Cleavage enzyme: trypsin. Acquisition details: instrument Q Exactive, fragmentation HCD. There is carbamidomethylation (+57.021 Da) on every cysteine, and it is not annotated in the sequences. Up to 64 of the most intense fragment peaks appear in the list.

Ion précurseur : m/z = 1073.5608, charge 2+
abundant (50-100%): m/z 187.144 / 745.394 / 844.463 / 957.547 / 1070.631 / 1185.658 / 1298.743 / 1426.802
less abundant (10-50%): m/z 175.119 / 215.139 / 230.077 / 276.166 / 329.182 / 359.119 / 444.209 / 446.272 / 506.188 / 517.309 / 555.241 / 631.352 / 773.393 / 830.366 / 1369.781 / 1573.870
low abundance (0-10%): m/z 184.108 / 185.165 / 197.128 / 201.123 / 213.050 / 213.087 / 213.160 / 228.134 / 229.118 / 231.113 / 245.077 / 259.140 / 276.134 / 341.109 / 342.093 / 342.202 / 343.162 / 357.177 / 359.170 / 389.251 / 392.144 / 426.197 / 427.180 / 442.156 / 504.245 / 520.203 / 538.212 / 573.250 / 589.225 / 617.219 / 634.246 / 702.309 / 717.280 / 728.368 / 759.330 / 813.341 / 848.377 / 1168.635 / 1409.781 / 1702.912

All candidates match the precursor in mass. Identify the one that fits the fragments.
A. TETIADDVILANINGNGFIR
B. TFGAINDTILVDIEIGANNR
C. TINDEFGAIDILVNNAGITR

Choice C (TINDEFGAIDILVNNAGITR).

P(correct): 99%
Matched peaks:
mz,ion
175.119,y1
276.166,y2
389.251,y3
446.272,y4
517.309,y5
631.352,y6
745.394,y7
844.463,y8
957.547,y9
1070.631,y10
1185.658,y11
1298.743,y12
1369.781,y13
1426.802,y14
1573.870,y15
1702.912,y16
215.139,b2
329.182,b3
444.209,b4
573.250,b5
848.377,b8
259.140,y2-NH3
728.368,y7-NH3
1168.635,y11-NH3
1409.781,y14-NH3
197.128,b2-H2O
426.197,b4-H2O
427.180,b4-NH3
555.241,b5-H2O
702.309,b6-H2O
759.330,b7-H2O
830.366,b8-H2O
187.144,a2
185.165,internal-LV-CO
201.123,internal-ID-CO
213.160,internal-LV
228.134,internal-IN
229.118,internal-ID
230.077,internal-ND
245.077,internal-DE
276.134,internal-FGA
341.109,internal-NDE-H2O
342.202,internal-IDI
343.162,internal-IND
357.177,internal-GAID
359.119,internal-NDE
392.144,internal-DEF
506.188,internal-NDEF